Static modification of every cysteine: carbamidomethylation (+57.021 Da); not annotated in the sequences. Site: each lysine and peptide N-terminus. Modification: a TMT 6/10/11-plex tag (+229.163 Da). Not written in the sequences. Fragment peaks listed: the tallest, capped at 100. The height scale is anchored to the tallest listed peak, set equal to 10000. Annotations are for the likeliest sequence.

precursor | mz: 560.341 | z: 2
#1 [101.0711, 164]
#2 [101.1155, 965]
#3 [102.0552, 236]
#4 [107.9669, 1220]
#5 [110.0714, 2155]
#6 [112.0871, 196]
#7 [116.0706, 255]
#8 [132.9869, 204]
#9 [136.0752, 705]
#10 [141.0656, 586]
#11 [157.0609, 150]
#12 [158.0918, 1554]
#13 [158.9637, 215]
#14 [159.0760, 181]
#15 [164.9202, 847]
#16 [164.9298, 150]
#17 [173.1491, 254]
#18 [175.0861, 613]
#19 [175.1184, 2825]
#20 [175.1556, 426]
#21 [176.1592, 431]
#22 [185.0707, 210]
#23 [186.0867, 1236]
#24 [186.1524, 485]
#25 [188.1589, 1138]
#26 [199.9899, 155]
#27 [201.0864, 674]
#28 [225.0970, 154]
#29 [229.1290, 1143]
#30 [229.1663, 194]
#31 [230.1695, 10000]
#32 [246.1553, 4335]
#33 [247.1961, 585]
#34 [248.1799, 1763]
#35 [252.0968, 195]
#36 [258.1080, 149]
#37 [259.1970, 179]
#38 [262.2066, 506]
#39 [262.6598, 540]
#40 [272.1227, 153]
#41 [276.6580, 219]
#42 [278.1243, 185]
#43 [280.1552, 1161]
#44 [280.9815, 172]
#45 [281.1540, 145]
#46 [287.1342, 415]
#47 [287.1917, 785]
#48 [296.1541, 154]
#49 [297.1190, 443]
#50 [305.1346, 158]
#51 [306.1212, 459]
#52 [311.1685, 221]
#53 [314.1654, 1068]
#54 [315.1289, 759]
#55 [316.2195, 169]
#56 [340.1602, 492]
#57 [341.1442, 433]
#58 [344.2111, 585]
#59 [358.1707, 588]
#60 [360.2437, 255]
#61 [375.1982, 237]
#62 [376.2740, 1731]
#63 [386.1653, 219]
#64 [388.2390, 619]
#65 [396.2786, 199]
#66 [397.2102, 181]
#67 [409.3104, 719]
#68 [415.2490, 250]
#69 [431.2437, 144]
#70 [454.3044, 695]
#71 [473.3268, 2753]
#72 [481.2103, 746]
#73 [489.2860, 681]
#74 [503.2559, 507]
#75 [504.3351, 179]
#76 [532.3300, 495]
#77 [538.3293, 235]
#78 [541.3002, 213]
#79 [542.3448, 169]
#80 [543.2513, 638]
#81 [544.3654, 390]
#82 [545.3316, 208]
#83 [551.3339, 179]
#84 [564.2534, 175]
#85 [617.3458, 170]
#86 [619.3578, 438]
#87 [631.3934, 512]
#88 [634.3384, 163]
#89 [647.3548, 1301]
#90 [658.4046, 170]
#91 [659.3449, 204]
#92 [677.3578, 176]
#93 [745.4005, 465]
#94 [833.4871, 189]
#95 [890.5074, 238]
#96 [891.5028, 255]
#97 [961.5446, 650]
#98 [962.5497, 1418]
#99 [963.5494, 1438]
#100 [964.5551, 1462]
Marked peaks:
mz,ion
230.1695,whole tag
259.1970,a(1)+
287.1917,b(1)+
360.2437,a(2)+
376.2740,y(1)+
388.2390,b(2)+
473.3268,y(2)+
489.2860,b(3)+
542.3448,y(3)-H2O+
551.3339,precursor-H2O++
619.3578,a(5)+
631.3934,y(4)+
647.3548,b(5)+
833.4871,y(6)+
Peptide call: GTTASPK 0.90
Modified residues: only the fixed ones | Theoretical neutral mass: 1118.6701 Da | Matched intensity: 29% | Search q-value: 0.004 | Protein match: MAP7 domain-containing protein 1 (Map7d1, A2AJI0) | Protein positions: 499-505 | Organism: Mus musculus | Order not fixed by the main ion series: A4-S5

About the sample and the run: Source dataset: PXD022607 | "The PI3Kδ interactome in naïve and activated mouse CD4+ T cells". Sample organism: Mus musculus. Sample details: material: CD4+ T cell blasts; extract: streptavidin affinity purification; mixed: p110δ-AviTag vs control pull-down, unstimulated vs TCR-stimulated. The proteins had been digested by trypsin. The peptide ions were fragmented by HCD; the mass spectrometer was Q Exactive Plus.